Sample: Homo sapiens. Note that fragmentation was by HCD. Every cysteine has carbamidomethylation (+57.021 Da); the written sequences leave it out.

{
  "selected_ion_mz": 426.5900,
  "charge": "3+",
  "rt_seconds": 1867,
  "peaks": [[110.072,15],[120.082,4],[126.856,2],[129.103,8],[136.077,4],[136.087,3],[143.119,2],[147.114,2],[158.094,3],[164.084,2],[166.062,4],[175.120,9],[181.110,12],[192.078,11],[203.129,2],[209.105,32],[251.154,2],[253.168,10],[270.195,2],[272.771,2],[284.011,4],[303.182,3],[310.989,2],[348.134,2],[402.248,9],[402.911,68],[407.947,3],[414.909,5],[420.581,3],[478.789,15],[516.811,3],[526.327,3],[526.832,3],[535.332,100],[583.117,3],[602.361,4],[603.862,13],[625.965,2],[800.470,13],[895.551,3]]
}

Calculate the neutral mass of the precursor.
1276.748 Da, i.e. (m/z − 1.00728) × 3.

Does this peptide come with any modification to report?
The answer is no.

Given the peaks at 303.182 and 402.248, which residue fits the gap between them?
The residue matching the gap of 99.066 is valine (V), residue mass 99.068.

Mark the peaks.
175.120 y1; 303.182 y2; 402.248 y3; 602.361 y5; 800.470 y7; 478.789 y8++; 535.332 y9++; 603.862 y10++; 402.911 y10+++; 209.105 b2; 158.094 y1-NH3; 526.327 y9-H2O++; 181.110 a2; 251.154 internal-HL; 270.195 internal-LR; 110.072 immonium H; 526.832 y9-H2O++ isotope

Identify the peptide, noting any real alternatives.
1. AHLRPTSLVQR [99%]